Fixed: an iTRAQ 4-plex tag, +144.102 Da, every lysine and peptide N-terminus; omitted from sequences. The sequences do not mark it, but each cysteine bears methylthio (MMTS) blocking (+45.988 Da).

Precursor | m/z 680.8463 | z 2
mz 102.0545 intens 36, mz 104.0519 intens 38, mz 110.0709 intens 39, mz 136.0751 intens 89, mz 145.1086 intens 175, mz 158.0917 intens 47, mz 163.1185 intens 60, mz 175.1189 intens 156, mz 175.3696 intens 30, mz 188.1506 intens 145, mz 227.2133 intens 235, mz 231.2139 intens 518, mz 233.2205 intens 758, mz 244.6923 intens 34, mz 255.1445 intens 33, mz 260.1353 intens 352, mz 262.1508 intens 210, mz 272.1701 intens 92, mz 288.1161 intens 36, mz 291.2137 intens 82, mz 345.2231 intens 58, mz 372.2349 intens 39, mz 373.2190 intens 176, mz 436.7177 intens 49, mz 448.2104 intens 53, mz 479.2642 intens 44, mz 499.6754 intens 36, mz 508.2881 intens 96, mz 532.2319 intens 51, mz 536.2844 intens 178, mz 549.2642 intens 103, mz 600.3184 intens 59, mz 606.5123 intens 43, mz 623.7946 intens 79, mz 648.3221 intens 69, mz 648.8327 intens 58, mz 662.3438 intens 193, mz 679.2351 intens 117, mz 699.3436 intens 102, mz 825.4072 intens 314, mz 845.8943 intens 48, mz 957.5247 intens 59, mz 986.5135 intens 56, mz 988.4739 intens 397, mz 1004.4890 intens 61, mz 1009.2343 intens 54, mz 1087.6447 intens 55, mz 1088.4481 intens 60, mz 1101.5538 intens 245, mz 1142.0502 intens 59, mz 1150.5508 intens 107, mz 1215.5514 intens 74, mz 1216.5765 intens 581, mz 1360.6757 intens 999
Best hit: DIYYITGESR
Estimated probability: 0.99
Modifications: only the fixed ones
Calculated monoisotopic mass: 1359.6792 Da
Precursor error: -0.9 ppm
Explained intensity: 51%
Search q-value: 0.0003
Order not fixed by the main ion series: G7-E8
Identified fragments: 102.05 (E immonium) | 136.08 (Y immonium) | 145.11 (whole tag) | 158.09 (y1-NH3+) | 175.12 (y1+) | 260.14 (b1+) | 262.15 (y2+) | 288.12 (int. TGE) | 345.22 (a2+) | 373.22 (b2+) | 448.21 (y4+) | 508.29 (a3+) | 532.23 (y5-NH3+) | 536.28 (b3+) | 549.26 (y5+) | 662.34 (y6+) | 699.34 (b4+) | 825.41 (y7+) | 988.47 (y8+) | 1101.55 (y9+) | 1360.68 (p+)

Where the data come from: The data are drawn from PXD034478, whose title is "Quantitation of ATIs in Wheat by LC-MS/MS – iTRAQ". The study's record names Triticum aestivum and Triticum turgidum subsp. durum. Experimental condition: material: wholemeal flour (grain); extract: total extractable protein (50% 1-propanol, Tris-HCl, DTT), tryptic peptides; itraq mix: control cultivar (114, 116) and ATI-silenced line (115, 117). Enzymatic digestion was performed using trypsin. Recorded on Q Exactive HF.